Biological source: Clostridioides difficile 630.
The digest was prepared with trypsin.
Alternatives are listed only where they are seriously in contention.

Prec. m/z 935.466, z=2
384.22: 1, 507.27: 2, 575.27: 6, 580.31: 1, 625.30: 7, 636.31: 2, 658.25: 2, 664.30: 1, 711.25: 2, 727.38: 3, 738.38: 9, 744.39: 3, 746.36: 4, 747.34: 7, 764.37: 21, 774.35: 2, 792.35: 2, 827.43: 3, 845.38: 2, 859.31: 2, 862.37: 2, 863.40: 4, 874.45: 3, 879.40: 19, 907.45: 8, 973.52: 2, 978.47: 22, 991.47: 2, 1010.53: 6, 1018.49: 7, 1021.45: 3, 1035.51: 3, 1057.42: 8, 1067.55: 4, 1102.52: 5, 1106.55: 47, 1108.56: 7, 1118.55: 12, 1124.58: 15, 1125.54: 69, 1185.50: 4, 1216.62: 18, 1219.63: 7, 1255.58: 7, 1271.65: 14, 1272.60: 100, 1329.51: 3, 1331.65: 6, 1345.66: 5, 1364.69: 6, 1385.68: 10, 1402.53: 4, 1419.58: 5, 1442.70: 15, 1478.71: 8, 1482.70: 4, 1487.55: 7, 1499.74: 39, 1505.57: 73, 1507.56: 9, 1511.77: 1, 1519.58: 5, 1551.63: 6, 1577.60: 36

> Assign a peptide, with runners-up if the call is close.
#1 LAGEGGLFFVDQEFANR	99%

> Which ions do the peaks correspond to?
y4 = 507.27, b7-H2O = 580.31, y5 = 636.31, b8-H2O = 727.38, y6-H2O = 746.36, y6-NH3 = 747.34, y6 = 764.37, y7-NH3 = 862.37, b9-H2O = 874.45, y7 = 879.40, b10-H2O = 973.52, y8 = 978.47, b11 = 1106.55, y9 = 1125.54, y10-NH3 = 1255.58, y10 = 1272.60, y11 = 1385.68, y12 = 1442.70, y13-NH3 = 1482.70, y13 = 1499.74

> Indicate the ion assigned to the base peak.
Assignment for m/z 1272.60: y10, i.e. the last 10 residues (FFVDQEFANR), charge 1+.

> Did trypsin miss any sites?
Missed cleavages: none.

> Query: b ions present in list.
b11.

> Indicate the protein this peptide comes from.
Ferritin (ftnA, Q185Y2), residues 143 to 159.